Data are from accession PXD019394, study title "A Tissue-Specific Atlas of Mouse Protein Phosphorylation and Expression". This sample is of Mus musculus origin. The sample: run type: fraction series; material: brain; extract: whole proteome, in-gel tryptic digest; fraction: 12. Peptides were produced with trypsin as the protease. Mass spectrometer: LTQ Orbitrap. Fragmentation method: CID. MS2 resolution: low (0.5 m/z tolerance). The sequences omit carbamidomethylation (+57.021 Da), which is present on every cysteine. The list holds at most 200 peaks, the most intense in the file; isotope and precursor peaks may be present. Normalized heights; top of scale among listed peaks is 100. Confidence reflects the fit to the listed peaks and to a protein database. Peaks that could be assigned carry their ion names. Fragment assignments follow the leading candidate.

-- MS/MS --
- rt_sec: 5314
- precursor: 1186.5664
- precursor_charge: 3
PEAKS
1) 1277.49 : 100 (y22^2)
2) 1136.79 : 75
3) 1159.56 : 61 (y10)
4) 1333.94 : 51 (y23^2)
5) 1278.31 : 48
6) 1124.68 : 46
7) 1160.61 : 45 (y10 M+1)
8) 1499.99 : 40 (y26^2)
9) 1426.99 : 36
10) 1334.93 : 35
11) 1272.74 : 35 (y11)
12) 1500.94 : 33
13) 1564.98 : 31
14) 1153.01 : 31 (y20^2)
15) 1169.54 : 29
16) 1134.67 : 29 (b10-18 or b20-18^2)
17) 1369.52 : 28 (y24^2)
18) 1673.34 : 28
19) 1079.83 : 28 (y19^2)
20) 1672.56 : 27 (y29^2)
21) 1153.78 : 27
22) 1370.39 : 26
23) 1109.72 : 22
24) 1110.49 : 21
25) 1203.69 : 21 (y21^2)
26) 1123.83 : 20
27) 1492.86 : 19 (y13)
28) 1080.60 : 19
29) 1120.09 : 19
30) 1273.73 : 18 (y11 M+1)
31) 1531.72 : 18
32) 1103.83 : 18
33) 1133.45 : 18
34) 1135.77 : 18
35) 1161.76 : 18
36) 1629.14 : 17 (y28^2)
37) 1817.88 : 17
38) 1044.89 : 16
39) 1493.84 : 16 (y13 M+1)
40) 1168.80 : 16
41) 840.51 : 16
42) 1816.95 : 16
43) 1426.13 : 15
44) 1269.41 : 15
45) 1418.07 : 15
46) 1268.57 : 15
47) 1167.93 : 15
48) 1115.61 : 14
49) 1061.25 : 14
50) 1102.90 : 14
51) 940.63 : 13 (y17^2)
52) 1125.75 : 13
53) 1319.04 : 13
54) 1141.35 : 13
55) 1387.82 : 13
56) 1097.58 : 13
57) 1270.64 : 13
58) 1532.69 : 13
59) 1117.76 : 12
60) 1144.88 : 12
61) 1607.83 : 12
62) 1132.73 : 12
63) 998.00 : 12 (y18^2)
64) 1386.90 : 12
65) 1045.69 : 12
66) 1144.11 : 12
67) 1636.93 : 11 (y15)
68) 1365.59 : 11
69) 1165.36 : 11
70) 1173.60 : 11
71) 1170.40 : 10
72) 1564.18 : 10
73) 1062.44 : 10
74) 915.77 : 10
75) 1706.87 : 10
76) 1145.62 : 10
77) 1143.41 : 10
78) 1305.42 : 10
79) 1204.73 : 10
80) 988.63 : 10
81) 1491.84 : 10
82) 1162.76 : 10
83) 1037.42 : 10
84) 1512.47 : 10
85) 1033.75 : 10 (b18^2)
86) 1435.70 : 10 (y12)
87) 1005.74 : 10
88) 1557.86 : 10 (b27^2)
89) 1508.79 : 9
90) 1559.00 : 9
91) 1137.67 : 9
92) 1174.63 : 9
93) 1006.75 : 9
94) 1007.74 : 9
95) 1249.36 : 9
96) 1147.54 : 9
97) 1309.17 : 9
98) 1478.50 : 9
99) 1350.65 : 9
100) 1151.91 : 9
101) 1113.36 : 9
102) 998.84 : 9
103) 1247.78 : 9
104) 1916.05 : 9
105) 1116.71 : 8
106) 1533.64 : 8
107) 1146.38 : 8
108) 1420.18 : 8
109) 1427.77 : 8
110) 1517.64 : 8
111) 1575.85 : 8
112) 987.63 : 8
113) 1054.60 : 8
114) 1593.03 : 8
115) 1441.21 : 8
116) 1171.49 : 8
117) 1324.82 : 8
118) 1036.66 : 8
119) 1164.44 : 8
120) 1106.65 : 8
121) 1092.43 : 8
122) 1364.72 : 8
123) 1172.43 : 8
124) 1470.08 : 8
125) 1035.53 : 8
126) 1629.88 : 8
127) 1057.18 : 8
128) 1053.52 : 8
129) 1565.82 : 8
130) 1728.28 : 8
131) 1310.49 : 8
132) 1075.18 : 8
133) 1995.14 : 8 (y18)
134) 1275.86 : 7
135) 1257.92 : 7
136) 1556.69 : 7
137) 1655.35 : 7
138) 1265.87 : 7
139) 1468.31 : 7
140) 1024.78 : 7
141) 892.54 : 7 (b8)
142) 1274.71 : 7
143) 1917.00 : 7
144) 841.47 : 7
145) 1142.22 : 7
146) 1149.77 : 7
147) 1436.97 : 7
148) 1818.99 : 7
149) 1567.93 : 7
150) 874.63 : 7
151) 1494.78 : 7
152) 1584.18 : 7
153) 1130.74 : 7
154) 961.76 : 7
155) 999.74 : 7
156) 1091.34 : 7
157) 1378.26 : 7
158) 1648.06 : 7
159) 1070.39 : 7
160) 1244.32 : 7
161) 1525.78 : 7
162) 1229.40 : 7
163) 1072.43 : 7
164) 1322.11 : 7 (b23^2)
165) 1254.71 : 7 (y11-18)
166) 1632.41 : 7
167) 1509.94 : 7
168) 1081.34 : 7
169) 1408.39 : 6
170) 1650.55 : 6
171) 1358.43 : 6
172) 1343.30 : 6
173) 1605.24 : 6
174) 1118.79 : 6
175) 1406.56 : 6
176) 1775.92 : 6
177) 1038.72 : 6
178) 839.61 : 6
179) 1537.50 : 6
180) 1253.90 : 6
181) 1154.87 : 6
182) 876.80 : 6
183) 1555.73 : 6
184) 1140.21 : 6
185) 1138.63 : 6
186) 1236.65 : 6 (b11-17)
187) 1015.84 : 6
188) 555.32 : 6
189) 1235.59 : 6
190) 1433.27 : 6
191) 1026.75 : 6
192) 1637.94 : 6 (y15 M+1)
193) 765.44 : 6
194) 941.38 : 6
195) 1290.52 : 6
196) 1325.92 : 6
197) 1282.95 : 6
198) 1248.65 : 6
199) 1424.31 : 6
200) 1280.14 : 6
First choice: LTSEEFNAIFTFYDKDGSGYIDENELDALLK
Certainty: 99%
Chemical formula: C161H237N35O56; Theoretical neutral mass: 3556.6773 Da; Bond coverage: 18 of 30; Protein: Calretinin (Calb2, Q08331); Position in protein: 195-225; Order not fixed by the main ion series: L1-T2, F6-N7, K15-D16, G17-S18, D22-E23, N24-D27, A28-K31